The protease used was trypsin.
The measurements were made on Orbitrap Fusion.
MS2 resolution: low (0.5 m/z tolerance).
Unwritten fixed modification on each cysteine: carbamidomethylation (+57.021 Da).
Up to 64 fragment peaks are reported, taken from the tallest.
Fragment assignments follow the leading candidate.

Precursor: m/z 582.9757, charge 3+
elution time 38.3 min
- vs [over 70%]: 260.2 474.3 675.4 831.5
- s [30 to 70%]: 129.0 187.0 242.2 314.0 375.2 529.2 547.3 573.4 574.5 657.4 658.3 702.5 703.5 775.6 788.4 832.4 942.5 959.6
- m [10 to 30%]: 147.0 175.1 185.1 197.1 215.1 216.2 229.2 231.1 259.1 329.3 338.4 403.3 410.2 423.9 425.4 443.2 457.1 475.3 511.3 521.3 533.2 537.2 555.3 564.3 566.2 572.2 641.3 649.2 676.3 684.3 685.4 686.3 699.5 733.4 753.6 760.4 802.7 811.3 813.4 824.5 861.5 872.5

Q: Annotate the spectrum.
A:
ion	m/z
y7	831.5
b6	675.4
y2	260.2
y4	474.3
y3	375.2
y1-H2O	129.0
y6	702.5
y5	573.4
b7	788.4
y8	959.6
y2-H2O	242.2
y7 iso1	832.4
b6-NH3	658.3
b6-H2O	657.4
y6 iso1	703.5
b5	547.3
b2	216.2
y7-H2O	813.4
y1	147.0
b6 iso1	676.3
b6^2	338.4
y4 iso1	475.3

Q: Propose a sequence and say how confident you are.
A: SKTTEQLQEEVVDLK
Est. probability: 99%

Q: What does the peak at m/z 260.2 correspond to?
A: For m/z 260.2, the assignment is y2: the last 2 residues (LK), charge 1+.

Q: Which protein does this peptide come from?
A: Large ribosomal subunit protein uL29c (RPL29, Q9FJP3), residues 72 to 86 (shared; other genes: 1).

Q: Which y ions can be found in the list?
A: y1, y2, y3, y4, y5, y6, y7 and y8.